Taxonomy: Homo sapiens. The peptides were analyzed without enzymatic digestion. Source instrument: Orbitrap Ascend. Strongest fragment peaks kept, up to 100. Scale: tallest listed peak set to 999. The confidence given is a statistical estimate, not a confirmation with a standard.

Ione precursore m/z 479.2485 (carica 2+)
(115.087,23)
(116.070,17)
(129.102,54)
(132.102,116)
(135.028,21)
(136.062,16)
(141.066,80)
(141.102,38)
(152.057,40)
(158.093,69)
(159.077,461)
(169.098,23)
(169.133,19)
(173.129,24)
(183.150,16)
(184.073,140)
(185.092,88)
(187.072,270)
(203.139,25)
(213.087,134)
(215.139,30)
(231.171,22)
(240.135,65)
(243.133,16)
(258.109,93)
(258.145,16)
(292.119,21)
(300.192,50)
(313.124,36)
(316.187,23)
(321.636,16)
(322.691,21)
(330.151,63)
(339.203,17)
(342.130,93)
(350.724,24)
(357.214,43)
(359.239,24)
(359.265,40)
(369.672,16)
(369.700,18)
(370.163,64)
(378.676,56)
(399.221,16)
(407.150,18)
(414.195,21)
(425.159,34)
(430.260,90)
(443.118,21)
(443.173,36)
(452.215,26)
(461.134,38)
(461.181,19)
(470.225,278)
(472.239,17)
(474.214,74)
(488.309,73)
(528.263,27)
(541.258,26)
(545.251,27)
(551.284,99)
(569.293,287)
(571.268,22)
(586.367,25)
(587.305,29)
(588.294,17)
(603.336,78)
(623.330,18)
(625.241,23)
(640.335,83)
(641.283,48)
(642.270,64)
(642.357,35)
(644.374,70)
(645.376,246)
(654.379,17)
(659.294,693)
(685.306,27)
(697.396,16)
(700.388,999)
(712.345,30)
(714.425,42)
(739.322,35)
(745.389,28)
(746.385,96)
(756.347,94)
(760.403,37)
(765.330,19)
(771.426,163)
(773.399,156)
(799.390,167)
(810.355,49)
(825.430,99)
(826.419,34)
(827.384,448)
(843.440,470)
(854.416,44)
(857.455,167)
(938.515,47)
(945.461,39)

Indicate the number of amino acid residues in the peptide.
A total of 9 residues.

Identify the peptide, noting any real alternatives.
{"DAAPDEKVL": "good", "ADAPDIDKL": "speculative"}
The evidence is split between these peptides.

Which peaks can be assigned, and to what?
700.388: y6
159.077: a2
569.293: int(PDEKV)
470.225: int(PDEK)
187.072: b2
771.426: y7
132.102: y1
825.430: y8-NH3
342.130: int(PDE)
258.109: b3
603.336: y5
488.309: y4
240.135: int(AAP)
357.214: int(EKV)
359.265: y3
231.171: y2
472.239: int(DEKV)
339.203: int(EKV-H2O)
Probably mixed in: NAMRADPAL, charge 2, m/z 479.74; its peaks: y2 203.139, y3 300.192, y6 642.357, b6 659.294, b7 756.347, y7 773.399, b8 827.384